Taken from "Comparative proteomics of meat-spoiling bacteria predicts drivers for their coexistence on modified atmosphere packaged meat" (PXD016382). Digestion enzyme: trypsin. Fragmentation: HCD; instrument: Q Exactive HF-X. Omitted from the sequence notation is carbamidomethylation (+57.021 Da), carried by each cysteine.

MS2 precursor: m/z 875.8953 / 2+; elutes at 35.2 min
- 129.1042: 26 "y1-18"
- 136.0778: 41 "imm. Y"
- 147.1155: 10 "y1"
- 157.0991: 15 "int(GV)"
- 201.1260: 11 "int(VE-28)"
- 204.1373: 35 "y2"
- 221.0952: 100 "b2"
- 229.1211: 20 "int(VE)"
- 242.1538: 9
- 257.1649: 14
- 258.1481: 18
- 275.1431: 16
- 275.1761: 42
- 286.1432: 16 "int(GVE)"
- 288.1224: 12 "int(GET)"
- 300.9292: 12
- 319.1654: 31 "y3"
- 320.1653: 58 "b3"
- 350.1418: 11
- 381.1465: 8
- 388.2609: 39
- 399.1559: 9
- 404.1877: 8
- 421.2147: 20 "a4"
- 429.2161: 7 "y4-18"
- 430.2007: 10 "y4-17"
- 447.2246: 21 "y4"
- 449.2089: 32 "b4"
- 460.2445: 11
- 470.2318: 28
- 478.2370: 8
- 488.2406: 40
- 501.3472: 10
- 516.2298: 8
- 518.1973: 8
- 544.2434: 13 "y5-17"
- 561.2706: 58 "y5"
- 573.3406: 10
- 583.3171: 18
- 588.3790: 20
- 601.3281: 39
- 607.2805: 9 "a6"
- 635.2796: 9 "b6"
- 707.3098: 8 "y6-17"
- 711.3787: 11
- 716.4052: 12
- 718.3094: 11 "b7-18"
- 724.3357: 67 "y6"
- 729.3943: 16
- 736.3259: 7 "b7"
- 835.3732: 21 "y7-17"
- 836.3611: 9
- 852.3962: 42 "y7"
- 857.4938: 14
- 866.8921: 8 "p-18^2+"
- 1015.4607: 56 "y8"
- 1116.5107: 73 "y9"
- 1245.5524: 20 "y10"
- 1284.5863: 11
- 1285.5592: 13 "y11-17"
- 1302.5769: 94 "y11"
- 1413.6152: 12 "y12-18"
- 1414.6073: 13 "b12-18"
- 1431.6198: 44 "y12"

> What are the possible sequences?
YGVEGETYQYNQDGK
Estimated confidence: 99%

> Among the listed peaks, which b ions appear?
b2, b3, b4, b6 and b7.

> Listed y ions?
y1, y2, y3, y4, y5, y6, y7, y8, y9, y10, y11 and y12.

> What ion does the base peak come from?
You are looking at b2 at m/z 221.0952, which corresponds to the first 2 residues (YG), charge 1+.